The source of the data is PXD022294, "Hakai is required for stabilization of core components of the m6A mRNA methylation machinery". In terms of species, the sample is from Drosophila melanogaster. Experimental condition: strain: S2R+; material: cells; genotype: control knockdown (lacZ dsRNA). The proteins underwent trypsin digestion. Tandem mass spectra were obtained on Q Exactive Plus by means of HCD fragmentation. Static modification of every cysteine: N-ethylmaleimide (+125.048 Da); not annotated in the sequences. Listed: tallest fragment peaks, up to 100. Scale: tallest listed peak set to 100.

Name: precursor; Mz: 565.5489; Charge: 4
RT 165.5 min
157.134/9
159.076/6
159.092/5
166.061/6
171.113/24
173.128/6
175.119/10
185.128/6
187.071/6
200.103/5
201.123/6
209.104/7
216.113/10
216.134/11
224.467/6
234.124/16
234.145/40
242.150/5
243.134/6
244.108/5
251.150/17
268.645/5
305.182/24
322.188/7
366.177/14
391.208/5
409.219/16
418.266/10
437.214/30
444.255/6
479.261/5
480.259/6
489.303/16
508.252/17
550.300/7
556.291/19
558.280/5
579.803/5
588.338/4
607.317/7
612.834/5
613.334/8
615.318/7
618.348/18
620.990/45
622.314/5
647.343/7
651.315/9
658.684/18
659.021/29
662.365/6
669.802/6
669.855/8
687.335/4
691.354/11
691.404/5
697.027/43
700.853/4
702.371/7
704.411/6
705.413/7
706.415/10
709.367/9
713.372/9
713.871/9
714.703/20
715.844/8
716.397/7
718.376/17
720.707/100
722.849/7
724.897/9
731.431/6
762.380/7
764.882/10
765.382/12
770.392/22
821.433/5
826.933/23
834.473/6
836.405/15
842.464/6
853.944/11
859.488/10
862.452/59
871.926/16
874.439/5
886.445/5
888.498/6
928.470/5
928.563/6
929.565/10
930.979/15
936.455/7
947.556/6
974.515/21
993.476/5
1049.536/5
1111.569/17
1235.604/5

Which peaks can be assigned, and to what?
720.71 [y20+++] | 862.45 [y16++] | 620.99 [y17+++] | 697.03 [y19+++] | 234.15 [y2] | 437.21 [int ADLH] | 659.02 [y18+++ M+1] | 171.11 [b2] | 305.18 [y3] | 826.93 [y15++] | 770.39 [y14++] | 974.52 [y9] | 556.29 [y10++] | 618.35 [y6] | 658.68 [y18+++] | 1111.57 [y10] | 251.15 [int LH] | 489.30 [y5] | 930.98 [y17++] | 366.18 [int DLH] | 765.38 [b14++ M+1] | 853.94 [y16-NH3++] | 216.13 [y2-H2O] | 764.88 [b14++] | 859.49 [y8] | 418.27 [y4] | 713.87 [y13++ M+1] | 157.13 [int AL-CO] | 713.37 [y13++] | 669.86 [y12++] | 322.19 [int LHA] | 607.32 [b6] | 209.10 [int HA] | 187.07 [int AD] | 159.08 [int AS] | 185.13 [int AL] | 842.46 [y8-NH3] | 243.13 [int IE] | 731.43 [y7] | 201.12 [y4-NH3++] | 242.15 [int QI] | 612.83 [y11++] | 268.65 [b5++] | 700.85 [b13++]

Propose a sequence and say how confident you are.
VADLHALNSNLHDQIEALASK, probability 0.99

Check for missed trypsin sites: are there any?
No missed cleavages.

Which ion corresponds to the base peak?
The identity of the m/z 720.707 peak is y20+++: the last 20 residues (ADLHALNSNLHDQIEALASK), charge 3+.

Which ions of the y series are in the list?
y2, y3, y4, y5, y6, y7, y8, y9, y10, y11, y12, y13, y14, y15, y16, y17, y18, y19 and y20.

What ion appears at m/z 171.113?
Ion: b2. m/z: 171.113. Corresponds to the first 2 residues (VA), charge 1+.